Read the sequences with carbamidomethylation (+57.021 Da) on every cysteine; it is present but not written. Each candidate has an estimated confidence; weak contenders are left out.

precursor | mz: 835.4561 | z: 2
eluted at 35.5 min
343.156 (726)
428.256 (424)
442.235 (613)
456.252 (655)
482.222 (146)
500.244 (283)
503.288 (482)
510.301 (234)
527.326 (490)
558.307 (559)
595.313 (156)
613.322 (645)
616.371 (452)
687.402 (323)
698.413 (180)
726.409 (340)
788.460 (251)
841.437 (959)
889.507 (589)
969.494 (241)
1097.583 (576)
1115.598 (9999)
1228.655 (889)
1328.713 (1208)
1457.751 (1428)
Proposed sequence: VIEGGVPETTALLDQK (confidence 99%)
Mods: none
Mass error: +2.5 ppm
Intensity explained: 77%
Bonds covered: 9 of 15
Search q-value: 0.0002
Neutral mass: 1668.898 Da
Order not shown by the fragments: V1-I2, P7-E8, L13-K16
Assigned peaks: 428.256 -> a5 | 456.252 -> b5 | 503.288 -> y4 | 558.307 -> y10 2+ | 613.322 -> internal PETTAL | 616.371 -> y5 | 687.402 -> y6 | 788.460 -> y7 | 889.507 -> y8 | 1097.583 -> y10-H2O | 1115.598 -> y10 | 1328.713 -> y13 | 1457.751 -> y14

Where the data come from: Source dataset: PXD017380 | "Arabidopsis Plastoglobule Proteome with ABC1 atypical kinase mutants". The sample was sourced from Arabidopsis thaliana. Sample conditions: strain: Col-0; time: 2.5 weeks growth; medium: soil, 16 hour photoperiod. The peptides come from proteins digested with trypsin. Note that the instrument was Q Exactive.